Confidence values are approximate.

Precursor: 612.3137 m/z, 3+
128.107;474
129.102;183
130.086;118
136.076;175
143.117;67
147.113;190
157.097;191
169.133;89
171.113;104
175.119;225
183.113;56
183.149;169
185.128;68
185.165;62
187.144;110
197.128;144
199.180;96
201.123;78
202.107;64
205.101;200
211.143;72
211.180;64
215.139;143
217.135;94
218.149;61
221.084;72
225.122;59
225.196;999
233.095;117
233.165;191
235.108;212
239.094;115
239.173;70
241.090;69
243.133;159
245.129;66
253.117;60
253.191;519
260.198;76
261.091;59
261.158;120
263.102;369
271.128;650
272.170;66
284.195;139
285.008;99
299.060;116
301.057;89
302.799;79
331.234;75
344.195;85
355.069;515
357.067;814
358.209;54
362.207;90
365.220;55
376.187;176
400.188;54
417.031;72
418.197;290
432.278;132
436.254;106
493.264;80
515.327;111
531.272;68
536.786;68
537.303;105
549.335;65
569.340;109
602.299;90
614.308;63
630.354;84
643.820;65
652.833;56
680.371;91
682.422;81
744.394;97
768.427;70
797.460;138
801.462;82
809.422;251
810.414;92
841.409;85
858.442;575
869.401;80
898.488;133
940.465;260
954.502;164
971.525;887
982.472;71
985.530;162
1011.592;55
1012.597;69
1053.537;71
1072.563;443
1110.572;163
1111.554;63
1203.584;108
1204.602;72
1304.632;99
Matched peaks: a1 (128.107), y1-H2O (129.102), y1-NH3 (130.086), y1 (147.113), a2 (243.133), b2-H2O (253.117), y2 (260.198), b2 (271.128), y3 (331.234), FLT-H2O internal (344.195), FLT internal (362.207), DFL internal (376.187), b3-H2O (400.188), b3 (418.197), y4 (432.278), y9++ (493.264), b4 (531.272), y10++ (536.786), y5 (569.340), y11++ (602.299), b5-H2O (614.308), y12-H2O++ (643.820), y12++ (652.833), y6 (682.422), y7 (797.460), y8 (898.488), y9 (985.530), y10 (1072.563), y11 (1203.584), y12 (1304.632)
Hits:
1. [+42.0106]-LDFLTMSSTDLHTALK: 0.70
Observed mass: 1833.919 Da

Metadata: Organism: Mus musculus. Experimental condition: strain: C57BL/6; material: jejunum enterocytes. Digest: trypsin. Fragmentation = HCD.